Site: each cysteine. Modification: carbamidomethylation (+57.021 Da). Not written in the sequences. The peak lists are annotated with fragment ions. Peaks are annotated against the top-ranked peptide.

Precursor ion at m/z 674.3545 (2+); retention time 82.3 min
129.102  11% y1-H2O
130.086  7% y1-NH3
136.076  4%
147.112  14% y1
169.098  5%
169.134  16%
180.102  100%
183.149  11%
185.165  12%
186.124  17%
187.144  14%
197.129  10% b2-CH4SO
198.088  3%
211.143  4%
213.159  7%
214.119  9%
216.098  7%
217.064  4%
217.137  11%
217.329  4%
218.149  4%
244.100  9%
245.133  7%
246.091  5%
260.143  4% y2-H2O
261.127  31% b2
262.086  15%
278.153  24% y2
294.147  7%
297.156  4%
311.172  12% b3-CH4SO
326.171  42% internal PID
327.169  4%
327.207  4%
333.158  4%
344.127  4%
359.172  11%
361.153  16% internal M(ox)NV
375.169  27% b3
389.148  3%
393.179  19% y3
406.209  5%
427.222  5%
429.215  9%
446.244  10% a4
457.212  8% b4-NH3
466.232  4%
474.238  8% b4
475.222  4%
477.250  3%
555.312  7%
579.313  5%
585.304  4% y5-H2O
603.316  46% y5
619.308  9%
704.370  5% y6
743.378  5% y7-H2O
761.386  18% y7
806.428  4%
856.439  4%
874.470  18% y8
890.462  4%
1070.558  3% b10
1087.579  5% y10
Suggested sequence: IM(ox)NVLGTPIDMK, 99%
Modifications: oxidation on M2; Chemical formula: C58H102N14O18S2; Calculated monoisotopic mass: 1346.6938 Da; Precursor error: +0.5 ppm; Bonds covered: 9 of 11; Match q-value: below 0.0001; Source protein: ATP synthase subunit beta (atpD, B4F0E7); Position in protein: 88-99; Order not fixed by the main ion series: I1-M2, P8-I9

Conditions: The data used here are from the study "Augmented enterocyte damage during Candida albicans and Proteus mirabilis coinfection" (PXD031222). The study covers Candida albicans and Proteus mirabilis HI4320. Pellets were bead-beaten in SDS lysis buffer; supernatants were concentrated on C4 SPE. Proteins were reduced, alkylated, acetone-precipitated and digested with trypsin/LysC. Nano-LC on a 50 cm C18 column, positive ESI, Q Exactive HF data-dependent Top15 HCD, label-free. Sample details: strain: HI4320; medium: KBM cell culture medium; treatment: none (unconditioned medium); time: 5 h. Enzyme used for proteolysis: trypsin. Spectrometer: Q Exactive HF.